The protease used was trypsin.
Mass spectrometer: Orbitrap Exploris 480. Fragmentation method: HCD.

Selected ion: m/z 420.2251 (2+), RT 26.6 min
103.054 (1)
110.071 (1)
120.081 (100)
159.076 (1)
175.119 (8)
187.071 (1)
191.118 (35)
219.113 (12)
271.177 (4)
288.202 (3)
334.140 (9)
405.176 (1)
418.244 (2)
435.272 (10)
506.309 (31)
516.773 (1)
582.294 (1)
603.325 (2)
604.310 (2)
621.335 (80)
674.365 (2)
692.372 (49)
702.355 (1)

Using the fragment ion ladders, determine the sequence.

Taking the precursor at m/z 420.2251 with its charge of 2+, we get a neutral mass of 838.436 Da.

From the C-terminus, the y series, with water plus one proton (19.018) as its origin:
y1 175.119: +156.101 = R
y2 288.202: +113.083 = L/I
y3 435.272: +147.070 = F
y4 506.309: +71.037 = A
y5 621.335: +115.026 = D
y6 692.372: +71.037 = A
Gap between the last y ion and the whole peptide (MH+): 147.07 = F

Reading from the N-terminal end, the b series starts at a proton (1.007):
b2 219.113: +218.106 = possibly A + F (order not shown)
b3 334.140: +115.027 = D
b4 405.176: +71.036 = A
Delta mass, final b ion to full peptide (MH+ minus water): 416.26 = a stretch that the mass alone does not identify

FADAFIR, calculated mass 838.434 Da, is the peptide that was matched. Caveat: nothing in these steps tells L from I.

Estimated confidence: 99%
Marked peaks: 120.081: immonium F, 159.076: internal-AD-CO, 175.119: y1, 187.071: internal-AD, 191.118: a2, 219.113: b2, 271.177: y2-NH3, 288.202: y2, 334.140: b3, 405.176: b4, 418.244: y3-NH3, 435.272: y3, 506.309: y4, 603.325: y5-H2O, 604.310: y5-NH3, 621.335: y5, 674.365: y6-H2O, 692.372: y6